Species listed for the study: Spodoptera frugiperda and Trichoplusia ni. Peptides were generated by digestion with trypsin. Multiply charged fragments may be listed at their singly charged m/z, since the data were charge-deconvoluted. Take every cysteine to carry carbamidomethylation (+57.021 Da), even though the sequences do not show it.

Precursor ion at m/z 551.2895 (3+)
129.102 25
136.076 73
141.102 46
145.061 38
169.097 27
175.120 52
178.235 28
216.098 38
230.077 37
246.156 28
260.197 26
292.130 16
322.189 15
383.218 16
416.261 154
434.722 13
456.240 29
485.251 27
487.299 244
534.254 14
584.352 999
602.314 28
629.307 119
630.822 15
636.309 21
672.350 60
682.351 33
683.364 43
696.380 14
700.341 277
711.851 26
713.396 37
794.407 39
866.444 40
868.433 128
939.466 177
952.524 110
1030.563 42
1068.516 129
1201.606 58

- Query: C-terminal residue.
  That is arginine (R).

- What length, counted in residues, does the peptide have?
  Length: 17 residues.

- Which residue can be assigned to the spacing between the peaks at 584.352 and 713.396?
  The difference is 129.044, which corresponds to glutamate (E), residue mass 129.043.

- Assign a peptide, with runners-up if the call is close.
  {"SGAYLHAPAAEPAGLAR": "99%"}

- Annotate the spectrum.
  584.352,y6
700.341,b7
487.299,y5
939.466,b10
416.261,y4
1068.516,b11
868.433,b9
629.307,b6
952.524,y10
136.076,immonium Y
672.350,a7
175.120,y1
141.102,internal-AP-CO
216.098,b3
145.061,b2
713.396,y7
246.156,y2
485.251,internal-AYLH
169.097,internal-AP
292.130,internal-GAY
322.189,internal-LHA
434.722,b9++